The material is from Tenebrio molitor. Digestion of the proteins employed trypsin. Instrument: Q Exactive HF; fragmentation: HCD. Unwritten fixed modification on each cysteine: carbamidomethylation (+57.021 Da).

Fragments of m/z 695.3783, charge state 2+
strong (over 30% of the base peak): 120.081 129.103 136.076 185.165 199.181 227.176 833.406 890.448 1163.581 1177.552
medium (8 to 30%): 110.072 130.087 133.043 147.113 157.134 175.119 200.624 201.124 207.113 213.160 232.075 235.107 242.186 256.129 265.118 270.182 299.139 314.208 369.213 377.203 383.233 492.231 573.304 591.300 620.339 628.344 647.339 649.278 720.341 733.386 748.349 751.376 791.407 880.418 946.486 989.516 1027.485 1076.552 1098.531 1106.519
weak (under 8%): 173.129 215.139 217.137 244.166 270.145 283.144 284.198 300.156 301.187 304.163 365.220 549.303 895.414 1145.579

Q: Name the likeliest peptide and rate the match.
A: ILSSVGIEVDTEK
Assignment confidence: 99%

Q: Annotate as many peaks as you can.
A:
- y1, 147.113
- y3, 377.203
- y4, 492.231
- y5, 591.300
- y6, 720.341
- y8, 890.448
- y9, 989.516
- y10, 1076.552
- y11, 1163.581
- b2, 227.176
- b3, 314.208
- y1-18, 129.103
- y1-17, 130.087
- y11-18, 1145.579
- b4-18, 383.233
- a2, 199.181
- internal VGI, 270.182
- internal GIE, 300.156
Probably co-isolated: VIACIGETLEER/2 at m/z 695.36, with y1 175.119, b2 213.160, b3 284.198, y2 304.163, y5 647.339, y7 833.406, y8 946.486, y9 1106.519, y10 1177.552